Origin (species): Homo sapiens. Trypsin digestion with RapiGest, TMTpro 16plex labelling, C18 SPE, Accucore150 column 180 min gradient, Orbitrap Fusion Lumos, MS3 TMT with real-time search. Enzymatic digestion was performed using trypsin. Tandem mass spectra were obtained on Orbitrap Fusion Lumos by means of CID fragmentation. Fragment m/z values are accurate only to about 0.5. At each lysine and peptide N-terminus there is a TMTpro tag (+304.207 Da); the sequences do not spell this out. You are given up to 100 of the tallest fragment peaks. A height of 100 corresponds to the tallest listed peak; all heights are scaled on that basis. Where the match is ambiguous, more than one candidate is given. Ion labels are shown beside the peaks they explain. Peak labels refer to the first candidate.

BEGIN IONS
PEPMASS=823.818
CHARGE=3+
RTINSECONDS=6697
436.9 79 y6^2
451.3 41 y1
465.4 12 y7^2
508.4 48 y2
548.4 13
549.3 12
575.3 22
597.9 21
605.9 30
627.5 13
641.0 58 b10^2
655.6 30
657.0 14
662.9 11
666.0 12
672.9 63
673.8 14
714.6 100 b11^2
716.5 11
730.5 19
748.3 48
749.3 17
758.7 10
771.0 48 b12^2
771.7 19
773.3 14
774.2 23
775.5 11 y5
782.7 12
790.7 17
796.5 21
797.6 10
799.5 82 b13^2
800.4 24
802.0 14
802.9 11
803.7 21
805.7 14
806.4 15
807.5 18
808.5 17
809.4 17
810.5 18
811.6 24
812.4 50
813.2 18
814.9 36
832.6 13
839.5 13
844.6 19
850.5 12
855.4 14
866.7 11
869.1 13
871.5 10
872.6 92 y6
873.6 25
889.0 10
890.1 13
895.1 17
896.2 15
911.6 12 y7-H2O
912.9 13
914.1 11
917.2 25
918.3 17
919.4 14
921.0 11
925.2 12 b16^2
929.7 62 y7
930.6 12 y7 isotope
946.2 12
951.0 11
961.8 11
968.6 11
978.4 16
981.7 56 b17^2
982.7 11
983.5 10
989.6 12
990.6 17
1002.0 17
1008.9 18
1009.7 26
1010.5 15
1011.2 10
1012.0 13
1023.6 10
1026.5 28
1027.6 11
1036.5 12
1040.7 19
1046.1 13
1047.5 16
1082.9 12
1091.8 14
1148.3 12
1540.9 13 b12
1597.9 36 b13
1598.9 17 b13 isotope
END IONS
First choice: PPPQGDVTALFLGPPGLGK (90%)
Mods: only the fixed ones
Formula: C103[13C]14H187N23[15N]4O30
Calculated mass: 2468.4288 Da
Matched intensity: 36%
Backbone bonds with an ion: 8 of 18
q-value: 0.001
Source protein: Immunity-related GTPase family Q protein (IRGQ, Q8WZA9)
Residues: 2-20
Species: Homo sapiens
Order taken from the database: P1-L10, P15-G16